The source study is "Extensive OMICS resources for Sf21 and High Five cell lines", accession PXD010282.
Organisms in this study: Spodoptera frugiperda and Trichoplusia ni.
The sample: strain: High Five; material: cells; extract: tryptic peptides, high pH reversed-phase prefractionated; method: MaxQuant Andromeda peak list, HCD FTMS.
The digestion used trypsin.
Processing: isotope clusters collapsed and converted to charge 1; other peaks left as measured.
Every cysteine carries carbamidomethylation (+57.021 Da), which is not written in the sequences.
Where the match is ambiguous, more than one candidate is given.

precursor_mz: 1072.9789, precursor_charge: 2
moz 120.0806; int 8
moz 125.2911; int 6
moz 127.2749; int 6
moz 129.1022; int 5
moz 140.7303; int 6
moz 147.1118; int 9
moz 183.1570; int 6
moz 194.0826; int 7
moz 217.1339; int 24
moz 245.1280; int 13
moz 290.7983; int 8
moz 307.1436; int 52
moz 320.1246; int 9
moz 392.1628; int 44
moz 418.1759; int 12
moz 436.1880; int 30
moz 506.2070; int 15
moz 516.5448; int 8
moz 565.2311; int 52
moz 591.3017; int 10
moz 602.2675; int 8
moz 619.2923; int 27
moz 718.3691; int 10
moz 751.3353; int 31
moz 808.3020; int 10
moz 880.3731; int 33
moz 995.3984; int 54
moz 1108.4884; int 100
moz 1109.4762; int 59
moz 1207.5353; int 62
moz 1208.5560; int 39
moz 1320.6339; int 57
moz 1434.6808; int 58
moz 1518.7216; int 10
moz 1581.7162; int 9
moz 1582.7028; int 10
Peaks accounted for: 147.1118: y1 +K; 307.1436: y2 +C; 436.1880: y3 +E; 565.2311: y4 +E; 751.3353: y6 +SV; 880.3731: y7 +E; 995.3984: y8 +D; 1108.4884: y9 +L; 1207.5353: y10 +V; 1320.6339: y11 +L; 1434.6808: y12 +N; 1581.7162: y13 +M[Oxidation]; 320.1246: b3 +GFD; 129.1022: y1-H2O; 418.1759: y3-H2O; 808.3020: b7-NH3; 217.1339: int(PF-CO); 245.1280: int(PF); 392.1628: int(PFM[Oxidation]); 506.2070: int(PFM[Oxidation]N); 619.2923: int(PFM[Oxidation]NL); 120.0806: F immonium
Top hit: GFDPFM[Oxidation]NLVLDESVEECK
ID confidence: 0.99
Other contenders: n/a
Chemical formula: C93H141N21O33S2; Calculated mass: 2143.9442 Da; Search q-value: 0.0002; Protein's organism: Spodoptera frugiperda; Observed mass: 2143.943 Da; Residues the ladder does not order: G1-D3, P4-F5, S13-V14